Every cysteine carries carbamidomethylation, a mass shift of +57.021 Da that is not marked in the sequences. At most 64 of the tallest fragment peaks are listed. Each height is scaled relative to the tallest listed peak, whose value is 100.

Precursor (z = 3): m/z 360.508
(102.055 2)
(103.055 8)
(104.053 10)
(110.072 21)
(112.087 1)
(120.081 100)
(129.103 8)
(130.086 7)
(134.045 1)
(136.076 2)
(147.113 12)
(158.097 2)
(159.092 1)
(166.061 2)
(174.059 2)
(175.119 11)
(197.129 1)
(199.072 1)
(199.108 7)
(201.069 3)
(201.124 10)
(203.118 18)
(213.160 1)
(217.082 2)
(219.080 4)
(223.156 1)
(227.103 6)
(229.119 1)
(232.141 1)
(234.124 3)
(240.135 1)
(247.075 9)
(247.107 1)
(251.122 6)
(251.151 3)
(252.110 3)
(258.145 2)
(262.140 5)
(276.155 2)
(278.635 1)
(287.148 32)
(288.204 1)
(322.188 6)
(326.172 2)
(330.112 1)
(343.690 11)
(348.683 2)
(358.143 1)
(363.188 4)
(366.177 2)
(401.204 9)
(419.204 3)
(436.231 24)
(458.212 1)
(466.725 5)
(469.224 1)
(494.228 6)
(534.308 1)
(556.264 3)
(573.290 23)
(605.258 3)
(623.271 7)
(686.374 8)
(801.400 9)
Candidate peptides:
1. FMDLHNFR [very strong]
Theoretical neutral mass: 1078.5018 Da
Intensity explained: 71%
Cleavages seen: 7 of 7
Protein match: Protein diaphanous homolog 1 (DIAPH1, O60610)
Identified fragments:
immonium M	104.053
immonium H	110.072
immonium R-NH3	112.087
immonium F	120.081
y1	175.119
int. DL-CO	201.124
int. MD-CO	219.080
int. LH-CO	223.156
int. DL	229.119
int. MD	247.075
a2	251.122
int. LH	251.151
int. HN	252.110
y4-NH3++	278.635
y4++	287.148
y2	322.188
y5++	343.690
int. DLH	366.177
y6++	401.204
y3-NH3	419.204
y3	436.231
y7-NH3++	458.212
y7++	466.725
y4-NH3	556.264
y4	573.290
y5	686.374
y6	801.400

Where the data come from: The sample under study is from Homo sapiens. The sample: material: kidney tissue; method: LC-MS/MS, Q Exactive HF. Method used for fragmentation: HCD.